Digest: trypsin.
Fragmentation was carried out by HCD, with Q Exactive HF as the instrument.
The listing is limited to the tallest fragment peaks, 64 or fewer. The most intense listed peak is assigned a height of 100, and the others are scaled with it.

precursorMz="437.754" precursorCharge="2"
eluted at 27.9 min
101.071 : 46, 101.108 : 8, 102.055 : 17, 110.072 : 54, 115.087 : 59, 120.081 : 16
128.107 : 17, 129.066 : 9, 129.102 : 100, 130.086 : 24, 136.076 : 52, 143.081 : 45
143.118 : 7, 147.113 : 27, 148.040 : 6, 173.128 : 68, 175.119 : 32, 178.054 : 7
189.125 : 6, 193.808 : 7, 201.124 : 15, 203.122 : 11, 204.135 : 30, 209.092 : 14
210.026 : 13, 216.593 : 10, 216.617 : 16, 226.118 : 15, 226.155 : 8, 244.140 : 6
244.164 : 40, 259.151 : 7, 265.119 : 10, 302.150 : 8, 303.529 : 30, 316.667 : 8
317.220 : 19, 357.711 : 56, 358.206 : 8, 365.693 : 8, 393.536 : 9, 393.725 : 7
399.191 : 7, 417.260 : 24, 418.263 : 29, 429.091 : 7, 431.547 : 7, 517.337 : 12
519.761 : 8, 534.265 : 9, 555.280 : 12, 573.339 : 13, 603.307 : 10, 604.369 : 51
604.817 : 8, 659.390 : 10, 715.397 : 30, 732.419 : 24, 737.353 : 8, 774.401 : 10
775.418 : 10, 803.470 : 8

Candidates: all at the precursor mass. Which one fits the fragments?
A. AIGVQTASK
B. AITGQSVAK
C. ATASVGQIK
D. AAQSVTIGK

Option D, AAQSVTIGK.

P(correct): 99%
What each peak is: y1 at 147.113; y2 at 204.135; y3 at 317.220; y4 at 418.263; y5 at 517.337; y6 at 604.369; y7 at 732.419; y8 at 803.470; b2 at 143.081; y1-H2O at 129.102; y1-NH3 at 130.086; y4-NH3 2+ at 201.124; y7-NH3 at 715.397; y7-H2O 2+ at 357.711; y7-NH3 2+ at 358.206; y8-NH3 2+ at 393.725; a2 at 115.087; immonium Q at 101.071; immonium K at 101.108